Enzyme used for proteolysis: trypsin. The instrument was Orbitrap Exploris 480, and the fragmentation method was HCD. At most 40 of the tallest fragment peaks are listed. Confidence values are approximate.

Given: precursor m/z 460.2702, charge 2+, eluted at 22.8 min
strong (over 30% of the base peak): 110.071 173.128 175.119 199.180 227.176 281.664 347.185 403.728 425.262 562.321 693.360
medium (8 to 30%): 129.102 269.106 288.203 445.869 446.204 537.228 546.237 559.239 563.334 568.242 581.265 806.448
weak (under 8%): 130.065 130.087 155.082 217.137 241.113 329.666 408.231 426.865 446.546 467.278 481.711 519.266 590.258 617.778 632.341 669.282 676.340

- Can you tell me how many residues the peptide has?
  A total of 7 residues.

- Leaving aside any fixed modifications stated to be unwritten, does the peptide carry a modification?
  None to report.

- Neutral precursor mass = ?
  Mass (neutral) 918.526 Da, computed as (m/z − 1.00728) × 2.

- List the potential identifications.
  {"LLMHHIR": "99%"}

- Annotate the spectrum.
  175.119 y(1); 288.203 y(2); 425.262 y(3); 562.321 y(4); 281.664 y(4)++; 693.360 y(5); 347.185 y(5)++; 806.448 y(6); 403.728 y(6)++; 227.176 b(2); 408.231 y(3)-NH3; 676.340 y(5)-NH3; 199.180 a(2); 241.113 internal-MH-CO; 269.106 internal-MH; 110.071 immonium H

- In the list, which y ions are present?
  y1, y2, y3, y4, y5 and y6.